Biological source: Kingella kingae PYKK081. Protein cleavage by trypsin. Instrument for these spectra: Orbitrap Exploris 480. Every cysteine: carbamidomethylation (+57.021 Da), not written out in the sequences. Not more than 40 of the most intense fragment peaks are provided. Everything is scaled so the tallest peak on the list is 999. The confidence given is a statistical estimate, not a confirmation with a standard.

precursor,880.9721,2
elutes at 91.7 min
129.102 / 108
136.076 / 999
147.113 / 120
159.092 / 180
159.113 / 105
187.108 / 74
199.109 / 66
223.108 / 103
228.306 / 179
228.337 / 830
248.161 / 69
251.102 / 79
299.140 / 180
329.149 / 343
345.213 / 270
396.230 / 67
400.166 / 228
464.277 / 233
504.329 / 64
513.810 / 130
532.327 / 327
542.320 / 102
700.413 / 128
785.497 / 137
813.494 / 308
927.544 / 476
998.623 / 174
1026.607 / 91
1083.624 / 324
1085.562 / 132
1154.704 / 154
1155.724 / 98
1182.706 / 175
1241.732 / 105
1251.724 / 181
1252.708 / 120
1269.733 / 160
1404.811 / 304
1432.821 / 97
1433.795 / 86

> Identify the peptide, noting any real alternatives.
YRVIPAINVGVSYYF 0.99

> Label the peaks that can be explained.
- 329.149: y2
- 532.327: b4
- 700.413: b6
- 813.494: b7
- 927.544: b8
- 464.277: b8(2+)
- 1026.607: b9
- 513.810: b9(2+)
- 1083.624: b10
- 542.320: b10(2+)
- 1182.706: b11
- 1269.733: b12
- 1432.821: b13
- 1251.724: b12-H2O
- 1252.708: b12-NH3
- 504.329: a4
- 1154.704: a11
- 1241.732: a12
- 159.113: internal-VS-CO
- 187.108: internal-VS
- 223.108: internal-SY-CO
- 251.102: internal-SY
- 136.076: Imm-Y